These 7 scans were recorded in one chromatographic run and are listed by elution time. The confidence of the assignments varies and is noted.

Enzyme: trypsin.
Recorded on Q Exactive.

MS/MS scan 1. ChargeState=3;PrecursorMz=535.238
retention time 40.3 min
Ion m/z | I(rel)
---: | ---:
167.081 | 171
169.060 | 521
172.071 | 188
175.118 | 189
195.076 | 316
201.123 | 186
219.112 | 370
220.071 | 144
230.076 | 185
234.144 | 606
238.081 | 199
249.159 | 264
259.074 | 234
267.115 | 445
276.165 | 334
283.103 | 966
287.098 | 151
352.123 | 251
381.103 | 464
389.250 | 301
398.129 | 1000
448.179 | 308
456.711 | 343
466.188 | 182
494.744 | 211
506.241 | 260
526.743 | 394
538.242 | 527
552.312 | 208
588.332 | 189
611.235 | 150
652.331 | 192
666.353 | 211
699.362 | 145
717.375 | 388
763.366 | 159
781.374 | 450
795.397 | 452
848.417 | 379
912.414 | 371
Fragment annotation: y2 at 234.14, y5 at 652.33, y6 at 781.37, y7 at 912.41, y7++ at 456.71, y8++ at 538.24, y5-CH4SO at 588.33, y6-CH4SO at 717.38, y6-H2O at 763.37, y7-CH4SO at 848.42, y8-CH4SO++ at 506.24, b2-H2O at 169.06, b3-H2O at 283.10, b4-H2O at 398.13, internal-GND at 287.10
Assignment: EGNDLYMEM(+15.99)KE(+14.02)SK
P(correct): 25%
Alternatives: EGNDLYMEM(+15.99)K(+14.02)ESK (10%)
Localization is not certain.

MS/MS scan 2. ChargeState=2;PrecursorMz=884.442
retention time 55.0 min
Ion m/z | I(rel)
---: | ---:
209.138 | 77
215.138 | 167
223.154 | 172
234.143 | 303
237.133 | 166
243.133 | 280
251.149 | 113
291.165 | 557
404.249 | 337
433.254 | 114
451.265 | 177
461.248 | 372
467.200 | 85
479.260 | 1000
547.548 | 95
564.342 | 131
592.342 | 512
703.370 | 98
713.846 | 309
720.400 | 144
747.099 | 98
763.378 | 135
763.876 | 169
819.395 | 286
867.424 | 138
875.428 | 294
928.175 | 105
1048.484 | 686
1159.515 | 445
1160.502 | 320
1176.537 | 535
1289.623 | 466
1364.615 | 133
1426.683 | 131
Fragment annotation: y2 at 234.14, y3 at 291.17, y4 at 404.25, y7 at 703.37, y11 at 1048.48, y12 at 1176.54, y15++ at 763.38, b2 at 243.13, b5 at 592.34, b6 at 720.40, y12-NH3 at 1159.52, a2 at 215.14, p-H2O++ at 875.43, internal-HV-CO at 209.14, internal-LH-CO at 223.15, internal-HV at 237.13, internal-LH at 251.15, y15++ isotope at 763.88
Assignment: EILHVQGGQCGNQIGSK
P(correct): 90%

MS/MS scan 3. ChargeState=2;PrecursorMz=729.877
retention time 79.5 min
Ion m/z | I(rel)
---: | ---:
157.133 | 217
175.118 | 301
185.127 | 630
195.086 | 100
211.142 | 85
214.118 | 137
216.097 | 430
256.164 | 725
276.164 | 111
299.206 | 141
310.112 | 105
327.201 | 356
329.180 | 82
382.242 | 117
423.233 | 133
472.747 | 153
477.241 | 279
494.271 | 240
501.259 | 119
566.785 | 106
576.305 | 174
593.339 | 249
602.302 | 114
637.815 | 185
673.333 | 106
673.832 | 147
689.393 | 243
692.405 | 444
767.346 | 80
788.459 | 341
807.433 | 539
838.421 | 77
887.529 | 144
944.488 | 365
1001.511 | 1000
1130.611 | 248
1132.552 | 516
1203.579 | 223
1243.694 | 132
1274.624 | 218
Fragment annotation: y1 at 175.12, y2 at 276.16, y5 at 477.24, y6 at 576.31, y7 at 689.39, y8 at 788.46, y9 at 887.53
Assignment: SMVHDVVLVGGSTR isolated at M+2
P(correct): 90%

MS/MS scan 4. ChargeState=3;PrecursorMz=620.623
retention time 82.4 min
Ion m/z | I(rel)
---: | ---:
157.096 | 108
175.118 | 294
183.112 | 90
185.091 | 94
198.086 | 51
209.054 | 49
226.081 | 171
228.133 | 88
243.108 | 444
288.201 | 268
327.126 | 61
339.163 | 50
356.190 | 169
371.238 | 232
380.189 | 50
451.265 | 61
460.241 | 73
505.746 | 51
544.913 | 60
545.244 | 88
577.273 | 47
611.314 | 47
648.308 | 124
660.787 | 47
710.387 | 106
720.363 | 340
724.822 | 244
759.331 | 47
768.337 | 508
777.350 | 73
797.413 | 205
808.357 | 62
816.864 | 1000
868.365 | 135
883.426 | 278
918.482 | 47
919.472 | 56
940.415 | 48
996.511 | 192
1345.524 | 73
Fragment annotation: no ion series assigned
Assignment: unassigned

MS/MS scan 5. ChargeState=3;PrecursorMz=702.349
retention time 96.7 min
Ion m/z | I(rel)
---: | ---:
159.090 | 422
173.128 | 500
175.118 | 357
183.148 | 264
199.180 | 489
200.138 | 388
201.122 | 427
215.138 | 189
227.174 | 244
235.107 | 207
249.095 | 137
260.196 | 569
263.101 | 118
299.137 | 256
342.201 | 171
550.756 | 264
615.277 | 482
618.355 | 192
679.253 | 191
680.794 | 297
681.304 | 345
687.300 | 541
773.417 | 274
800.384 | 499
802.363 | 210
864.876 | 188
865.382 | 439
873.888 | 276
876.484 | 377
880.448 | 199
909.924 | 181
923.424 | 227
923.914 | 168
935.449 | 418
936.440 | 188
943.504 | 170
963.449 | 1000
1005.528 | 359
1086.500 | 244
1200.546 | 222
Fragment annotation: no ion series assigned
Assignment: unknown

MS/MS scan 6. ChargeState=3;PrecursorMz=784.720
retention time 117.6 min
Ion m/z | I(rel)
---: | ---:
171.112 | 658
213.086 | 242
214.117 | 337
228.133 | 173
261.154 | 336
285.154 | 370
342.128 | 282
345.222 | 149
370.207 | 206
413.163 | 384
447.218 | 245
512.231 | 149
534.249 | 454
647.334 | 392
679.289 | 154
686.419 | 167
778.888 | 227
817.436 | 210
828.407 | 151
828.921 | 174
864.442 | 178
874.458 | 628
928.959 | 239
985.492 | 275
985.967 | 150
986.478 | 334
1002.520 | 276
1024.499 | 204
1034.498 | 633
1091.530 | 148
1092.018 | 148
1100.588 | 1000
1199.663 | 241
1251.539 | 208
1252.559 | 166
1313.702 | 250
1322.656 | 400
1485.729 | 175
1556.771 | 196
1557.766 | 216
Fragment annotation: no ion series assigned
Assignment: no reliable match

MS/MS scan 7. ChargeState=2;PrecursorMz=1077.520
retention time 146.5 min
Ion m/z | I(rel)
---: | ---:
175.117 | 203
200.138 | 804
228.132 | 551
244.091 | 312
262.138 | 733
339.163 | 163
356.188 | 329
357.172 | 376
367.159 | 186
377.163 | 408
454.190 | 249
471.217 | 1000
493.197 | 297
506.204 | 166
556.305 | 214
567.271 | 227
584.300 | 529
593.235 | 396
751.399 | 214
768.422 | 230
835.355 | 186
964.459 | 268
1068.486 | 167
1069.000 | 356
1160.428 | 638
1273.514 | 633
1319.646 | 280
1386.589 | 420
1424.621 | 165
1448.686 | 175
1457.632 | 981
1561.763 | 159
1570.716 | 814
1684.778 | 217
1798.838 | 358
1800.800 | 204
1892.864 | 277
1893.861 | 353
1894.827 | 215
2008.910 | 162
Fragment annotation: y2 at 262.14, y3 at 377.16, y4 at 506.20, y5 at 593.24, y7 at 835.36, y10 at 1160.43, y11 at 1273.51, y12 at 1386.59, y13 at 1457.63, y14 at 1570.72, y16 at 1798.84, b2 at 228.13, b3 at 356.19, b4 at 471.22, b5 at 584.30, b7 at 768.42, b12 at 1319.65, b13 at 1448.69, b14 at 1561.76, b17 at 1892.86, b3-NH3 at 339.16, b4-NH3 at 454.19, b5-NH3 at 567.27, b7-NH3 at 751.40, a2 at 200.14, a5 at 556.31, p-H2O++ at 1068.49, p-NH3++ at 1069.00, internal-QD at 244.09, internal-LQD at 357.17, b17 isotope at 1893.86
Assignment: NLQDIIAILGMDELSEDDK and a sodium ion in place of a proton (+21.982 Da), position not fixed by the fragments
P(correct): 90%